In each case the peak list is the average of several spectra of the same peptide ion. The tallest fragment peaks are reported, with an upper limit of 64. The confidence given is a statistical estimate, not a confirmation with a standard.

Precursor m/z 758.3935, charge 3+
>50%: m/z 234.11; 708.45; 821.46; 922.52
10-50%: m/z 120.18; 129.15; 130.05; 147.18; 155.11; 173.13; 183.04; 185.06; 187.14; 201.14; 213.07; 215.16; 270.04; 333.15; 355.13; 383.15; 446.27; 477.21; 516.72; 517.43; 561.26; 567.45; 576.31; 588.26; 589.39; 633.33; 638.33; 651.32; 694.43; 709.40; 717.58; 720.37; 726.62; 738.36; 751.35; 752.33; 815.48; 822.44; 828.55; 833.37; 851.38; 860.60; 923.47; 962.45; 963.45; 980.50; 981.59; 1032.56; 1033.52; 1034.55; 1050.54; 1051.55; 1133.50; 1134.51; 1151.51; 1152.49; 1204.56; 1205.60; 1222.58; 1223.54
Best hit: EASILHSIEN(deam)GAQTLFDIVSK (70%); EASILHSIENGAQ(deam)TLFDIVSK (25%)
Ions assigned for the first candidate: imm(F) (120.18), y1 (147.18), a2 (173.13), b2-H2O (183.04), b2 (201.14), y2 (234.11), b3-H2O (270.04), y3 (333.15), b4-H2O (383.15), y4 (446.27), y5 (561.26), b6-H2O (633.33), y12-H2O^2+ (638.33), b6 (651.32), y6 (708.45), y6 iso1 (709.40), b7-H2O (720.37), b7 (738.36), p-H2O^3+ (752.33), y7 (821.46), y7 iso1 (822.44), b8-H2O (833.37), b8 (851.38), y8 (922.52), y8 iso1 (923.47), b9 (980.50), b9 iso1 (981.59), y9-H2O (1032.56), y9-NH3 (1033.52), y9-NH3 iso1 (1034.55), y9 (1050.54), y9 iso1 (1051.55), b12-H2O (1205.60)

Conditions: The analysed material came from Zea mays. Dissociation method: HCD. Expect fragment mass errors of up to 0.5 m/z.